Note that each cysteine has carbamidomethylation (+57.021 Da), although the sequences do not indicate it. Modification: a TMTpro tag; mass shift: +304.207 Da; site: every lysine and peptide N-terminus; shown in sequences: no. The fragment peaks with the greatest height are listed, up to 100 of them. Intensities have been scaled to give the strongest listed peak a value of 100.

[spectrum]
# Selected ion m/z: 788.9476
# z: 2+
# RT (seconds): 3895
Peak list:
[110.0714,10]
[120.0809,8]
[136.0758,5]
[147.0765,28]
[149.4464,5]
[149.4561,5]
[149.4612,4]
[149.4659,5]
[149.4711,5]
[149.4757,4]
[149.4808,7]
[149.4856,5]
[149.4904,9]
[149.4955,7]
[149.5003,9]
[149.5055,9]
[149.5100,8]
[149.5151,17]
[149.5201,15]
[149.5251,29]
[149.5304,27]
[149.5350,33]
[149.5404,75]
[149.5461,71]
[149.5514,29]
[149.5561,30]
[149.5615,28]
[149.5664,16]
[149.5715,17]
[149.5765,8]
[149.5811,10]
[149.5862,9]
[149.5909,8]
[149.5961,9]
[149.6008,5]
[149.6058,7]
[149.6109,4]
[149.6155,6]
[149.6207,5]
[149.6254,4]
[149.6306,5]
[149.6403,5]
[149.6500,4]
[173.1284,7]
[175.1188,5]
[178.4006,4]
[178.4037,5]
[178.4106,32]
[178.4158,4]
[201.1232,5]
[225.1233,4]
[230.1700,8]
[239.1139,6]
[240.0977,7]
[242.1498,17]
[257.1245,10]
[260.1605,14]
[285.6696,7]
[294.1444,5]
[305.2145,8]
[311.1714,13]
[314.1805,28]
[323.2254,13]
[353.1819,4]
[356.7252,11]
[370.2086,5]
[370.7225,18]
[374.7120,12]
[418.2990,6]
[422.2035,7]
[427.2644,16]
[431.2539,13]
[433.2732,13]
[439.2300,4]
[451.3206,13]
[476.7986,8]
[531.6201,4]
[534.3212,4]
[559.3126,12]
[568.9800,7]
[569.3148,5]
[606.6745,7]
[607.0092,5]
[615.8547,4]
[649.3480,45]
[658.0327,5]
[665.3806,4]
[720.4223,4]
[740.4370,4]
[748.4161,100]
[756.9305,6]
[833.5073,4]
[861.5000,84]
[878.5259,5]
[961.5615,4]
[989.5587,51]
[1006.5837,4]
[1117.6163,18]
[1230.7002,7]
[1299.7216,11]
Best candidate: QTDVLQQLSIQ, probability 0.99
Molecular formula: C62[13C]7H118N16[15N]2O23 | Calculated monoisotopic mass: 1575.8793 Da | Precursor mass error: +0.9 ppm | Explained intensity: 31% | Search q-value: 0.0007 | Protein: Cytoplasmic dynein 1 heavy chain 1 (DYNC1H1, Q14204) | Residues: 1850-1860 | Protein's organism: Homo sapiens | Stretches of unproven order: none
Annotation:
748.4161: b4+
861.5000: b5+
989.5587: b6+
649.3480: b3+
147.0765: y1+
1117.6163: b7+
242.1498: y2-H2O+
260.1605: y2+
433.2732: b1+
1299.7216: b9-H2O+
305.2145: whole tag
1230.7002: b8+
370.2086: int(LQQ)
720.4223: a4+
833.5073: a5+
961.5615: a6+
534.3212: b2+

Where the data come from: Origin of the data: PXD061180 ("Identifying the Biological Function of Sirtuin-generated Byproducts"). Sample from Homo sapiens. Recorded for this sample: strain: HCT116; material: cell lysate; extract: soluble fraction after 48-58 °C heat gradient; multiplexed treatments: water control, O-acetyl-ADP-ribose, ADP-ribose, nicotinamide, NAD, AMP (1 mM each). Proteolysis was carried out with trypsin. Instrument: Orbitrap Fusion Lumos (fragmentation by HCD).